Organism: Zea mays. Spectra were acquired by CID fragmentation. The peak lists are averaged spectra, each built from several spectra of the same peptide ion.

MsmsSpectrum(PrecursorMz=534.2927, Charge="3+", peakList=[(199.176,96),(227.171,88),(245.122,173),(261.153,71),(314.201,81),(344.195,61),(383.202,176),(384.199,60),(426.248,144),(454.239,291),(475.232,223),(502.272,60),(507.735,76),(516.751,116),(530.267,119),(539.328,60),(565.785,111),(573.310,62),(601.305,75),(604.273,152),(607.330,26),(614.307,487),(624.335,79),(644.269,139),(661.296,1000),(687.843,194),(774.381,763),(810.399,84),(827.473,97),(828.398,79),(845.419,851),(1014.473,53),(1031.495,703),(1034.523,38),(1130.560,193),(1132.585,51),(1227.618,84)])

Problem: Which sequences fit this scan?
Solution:
1. ILFPVWALGEYHR (confidence 99%)

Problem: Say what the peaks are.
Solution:
199.176: a2
227.171: b2
245.122: int(FP)
261.153: int(LF)
344.195: int(FPV)
383.202: int(PVW)
384.199: int(PVW) M+1
454.239: int(PVWA)
475.232: y3
507.735: y8-NH3++
530.267: int(FPVW)
565.785: y9++
604.273: y4
614.307: y10++
624.335: int(PVWALG)
644.269: y5-NH3
661.296: y5
687.843: y11++
774.381: y6
827.473: b7
828.398: y7-NH3
845.419: y7
1014.473: y8-NH3
1031.495: y8
1130.560: y9
1227.618: y10

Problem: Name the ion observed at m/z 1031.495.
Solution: m/z 1031.495 is due to y8, that is, the last 8 residues (WALGEYHR), charge 1+.

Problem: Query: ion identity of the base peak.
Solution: The annotation at m/z 661.296 is y5, which stands for the last 5 residues (GEYHR), charge 1+.

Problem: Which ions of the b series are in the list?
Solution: b2 and b7.